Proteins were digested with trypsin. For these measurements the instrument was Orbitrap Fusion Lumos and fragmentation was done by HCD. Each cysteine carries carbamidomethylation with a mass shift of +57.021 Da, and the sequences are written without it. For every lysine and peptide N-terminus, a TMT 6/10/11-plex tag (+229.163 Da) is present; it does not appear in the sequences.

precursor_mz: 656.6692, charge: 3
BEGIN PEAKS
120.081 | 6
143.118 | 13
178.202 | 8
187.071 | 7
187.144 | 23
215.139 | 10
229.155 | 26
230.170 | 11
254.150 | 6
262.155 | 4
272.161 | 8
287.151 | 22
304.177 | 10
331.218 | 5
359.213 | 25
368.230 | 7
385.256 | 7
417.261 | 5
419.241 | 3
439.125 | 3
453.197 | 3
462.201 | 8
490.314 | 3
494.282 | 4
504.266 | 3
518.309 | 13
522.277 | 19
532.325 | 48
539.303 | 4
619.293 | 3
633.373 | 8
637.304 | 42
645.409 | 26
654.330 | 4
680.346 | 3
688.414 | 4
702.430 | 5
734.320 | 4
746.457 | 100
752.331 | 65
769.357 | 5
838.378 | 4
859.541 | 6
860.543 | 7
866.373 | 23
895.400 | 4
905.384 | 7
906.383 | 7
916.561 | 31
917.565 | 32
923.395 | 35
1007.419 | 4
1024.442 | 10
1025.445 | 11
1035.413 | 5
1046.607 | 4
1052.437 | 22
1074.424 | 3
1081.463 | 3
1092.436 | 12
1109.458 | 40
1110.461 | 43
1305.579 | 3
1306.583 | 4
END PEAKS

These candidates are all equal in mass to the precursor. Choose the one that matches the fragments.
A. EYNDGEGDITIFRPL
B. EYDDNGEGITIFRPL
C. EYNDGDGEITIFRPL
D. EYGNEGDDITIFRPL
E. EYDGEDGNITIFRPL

(B)

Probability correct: 0.99
Identified fragments: 746.46 (y6+) | 752.33 (b4+) | 532.33 (y4+) | 1110.46 (b8+ isotope) | 637.30 (b3+) | 1109.46 (b8+) | 923.40 (b6+) | 917.57 (y8+ isotope) | 916.56 (y8+) | 645.41 (y5+) | 229.16 (y2+) | 359.21 (b1+) | 866.37 (b5+) | 187.14 (int IT-CO) | 1052.44 (b7+) | 522.28 (b2+) | 518.31 (int TIFR) | 1092.44 (b8-NH3+) | 230.17 (whole tag) | 1025.45 (a7+ isotope) | 215.14 (int IT) | 1024.44 (a7+) | 304.18 (int FR) | 272.16 (int GIT) | 385.26 (y3+) | 187.07 (int GE) | 906.38 (b6-H2O+ isotope) | 905.38 (b6-H2O+) | 368.23 (y3-NH3+) | 254.15 (int GIT-H2O) | 859.54 (y7+) | 120.08 (immonium F) | 417.26 (int IFR) | 1035.41 (b7-NH3+) | 331.22 (a1+) | 895.40 (a6+) | 494.28 (a2+) | 838.38 (a5+) | 734.32 (b4-H2O+) | 504.27 (b2-H2O+) | 1081.46 (a8+) | 1305.58 (b10-H2O+) | 619.29 (b3-H2O+)